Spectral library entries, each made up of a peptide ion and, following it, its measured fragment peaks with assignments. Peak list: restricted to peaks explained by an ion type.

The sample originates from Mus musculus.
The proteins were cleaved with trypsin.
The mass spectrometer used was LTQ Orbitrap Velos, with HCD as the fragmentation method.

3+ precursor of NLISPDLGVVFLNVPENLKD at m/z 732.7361
200.139	100.00 = a2
228.135	54.64 = b2
262.140	19.37 = y2
270.179	4.66 = internal LGV
300.119	15.26 = internal SPD
324.197	5.07 = b3-NH3
326.172	14.98 = internal PDL
341.145	58.11 = internal PEN
341.223	18.65 = b3
358.181	6.83 = y6 2+
385.211	10.16 = internal DLGV
413.206	6.32 = internal ISPD
428.248	6.43 = b4
472.248	4.86 = y4-NH3
474.268	6.15 = internal VFLN
482.262	17.58 = internal PDLGV
489.271	12.89 = y4
525.300	4.11 = b5
581.331	10.34 = internal PDLGVV
582.325	22.45 = internal PENLK
698.345	11.37 = y6-NH3
715.362	75.59 = y6
793.406	5.50 = b8-NH3
796.424	5.12 = y7-H2O
810.427	8.28 = b8
814.432	9.34 = y7
892.467	4.79 = b9-NH3
909.504	8.28 = b9
911.460	4.86 = y8-NH3
928.484	13.60 = y8
1041.549	6.86 = y9
1188.609	6.37 = y10
Reliability: very high

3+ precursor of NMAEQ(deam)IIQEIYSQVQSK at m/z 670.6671
147.113	25.24 = y1
173.095	11.21 = y3-NH3 2+
198.087	14.34 = internal SQ-H2O
201.089	31.03 = internal AE
215.138	25.76 = internal Q(deam)I-CO
216.097	53.52 = internal SQ
216.137	10.77 = y2-H2O
218.096	44.92 = a2
227.178	7.65 = internal II
228.134	27.86 = internal QV
229.066	18.81 = b2-NH3
234.145	40.62 = y2
241.081	25.12 = internal EQ(deam)-H2O
242.149	21.52 = internal IQ
243.135	23.80 = internal Q(deam)I
246.090	60.50 = b2
259.092	29.57 = internal EQ(deam)
300.099	9.79 = b3-NH3
317.129	34.30 = b3
330.129	41.92 = internal AEQ(deam)
344.193	48.41 = y3-H2O
345.177	54.93 = y3-NH3
354.164	22.27 = internal EQ(deam)I-H2O
361.149	16.17 = internal YSQ-H2O
362.203	40.75 = y3
372.177	25.42 = internal EQ(deam)I
379.158	32.96 = internal YSQ
443.226	24.90 = internal SQVQ
446.166	25.39 = b4
558.190	14.93 = b5-NH3
572.302	22.52 = y5-NH3
575.210	51.71 = b5
658.359	9.56 = y6-H2O
676.363	82.28 = y6
688.300	39.28 = b6
783.366	8.28 = b7-H2O
801.386	11.44 = b7
802.391	11.49 = b7 M+1
821.421	13.34 = y7-H2O
822.407	10.18 = y7-NH3
839.427	100.00 = y7
952.512	23.47 = y8
1081.550	15.54 = y9
Reliability: very high